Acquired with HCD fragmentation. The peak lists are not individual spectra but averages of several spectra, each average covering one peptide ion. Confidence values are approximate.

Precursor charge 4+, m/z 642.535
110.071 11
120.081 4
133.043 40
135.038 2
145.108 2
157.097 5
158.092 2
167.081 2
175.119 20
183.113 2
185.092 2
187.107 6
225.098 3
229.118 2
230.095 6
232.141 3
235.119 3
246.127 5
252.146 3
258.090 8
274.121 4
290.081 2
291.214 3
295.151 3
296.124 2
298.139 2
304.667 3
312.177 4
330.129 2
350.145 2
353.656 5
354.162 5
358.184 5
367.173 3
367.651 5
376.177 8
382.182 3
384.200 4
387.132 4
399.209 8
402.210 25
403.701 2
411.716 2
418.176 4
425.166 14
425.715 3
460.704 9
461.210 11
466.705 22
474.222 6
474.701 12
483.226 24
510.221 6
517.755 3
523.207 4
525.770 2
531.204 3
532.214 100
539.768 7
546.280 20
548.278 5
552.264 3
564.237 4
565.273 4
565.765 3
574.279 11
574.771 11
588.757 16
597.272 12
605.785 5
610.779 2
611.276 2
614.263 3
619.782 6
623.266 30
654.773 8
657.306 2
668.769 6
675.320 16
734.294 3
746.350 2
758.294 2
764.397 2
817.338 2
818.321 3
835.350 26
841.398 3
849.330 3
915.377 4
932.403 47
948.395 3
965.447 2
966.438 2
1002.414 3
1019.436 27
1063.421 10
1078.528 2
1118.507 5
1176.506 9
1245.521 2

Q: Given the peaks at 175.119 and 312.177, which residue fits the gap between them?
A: The residue matching the gap of 137.058 is histidine (H), residue mass 137.059.

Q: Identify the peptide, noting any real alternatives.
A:
1) [+144.1021]-STS[+79.9663]PHDVDLC[+57.0215]LVSPC[+57.0215]EFSHR	probable

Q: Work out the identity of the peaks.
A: 110.071 -> immonium H, 120.081 -> immonium F, 133.043 -> immonium C(cam), 145.108 -> cleaved tag, 157.097 -> internal-SP-CO, 158.092 -> y1-NH3, 167.081 -> internal-SP-H2O, 175.119 -> y1, 185.092 -> internal-SP, 187.107 -> internal-VS, 225.098 -> internal-SH, 229.118 -> internal-DL, 230.095 -> internal-PC[+57.0215]-CO, 232.141 -> b1, 235.119 -> internal-PH, 246.127 -> internal-LC[+57.0215]-CO, 258.090 -> internal-PC[+57.0215], 274.121 -> internal-LC[+57.0215], 290.081 -> internal-C[+57.0215]E, 295.151 -> y2-NH3, 312.177 -> y2, 330.129 -> internal-DVD, 350.145 -> internal-PHD, 367.651 -> b5(2+), 376.177 -> b6-H3PO4(2+), 382.182 -> y3-NH3, 387.132 -> internal-PC[+57.0215]E, 399.209 -> y3, 402.210 -> b3-H3PO4, 418.176 -> y6(2+), 425.166 -> b6(2+), 425.715 -> b7-H3PO4(2+), 466.705 -> y7(2+), 474.701 -> b7(2+), 483.226 -> b8-H3PO4(2+), 510.221 -> y8(2+), 523.207 -> b8-H2O(2+), 532.214 -> b8(2+), 539.768 -> b9-H3PO4(2+), 546.280 -> y4, 564.237 -> internal-PHDVD, 588.757 -> b9(2+), 619.782 -> b10-H3PO4(2+), 657.306 -> y5-H2O, 668.769 -> b10(2+), 675.320 -> y5, 734.294 -> b5, 758.294 -> internal-PC[+57.0215]EFSH, 817.338 -> y6-H2O, 818.321 -> y6-NH3, 835.350 -> y6, 849.330 -> b6, 915.377 -> y7-NH3, 932.403 -> y7, 948.395 -> b7, 965.447 -> b8-H3PO4, 966.438 -> b8-H3PO4 13C, 1002.414 -> y8-NH3, 1019.436 -> y8, 1063.421 -> b8, 1078.528 -> b9-H3PO4, 1118.507 -> y9, 1176.506 -> b9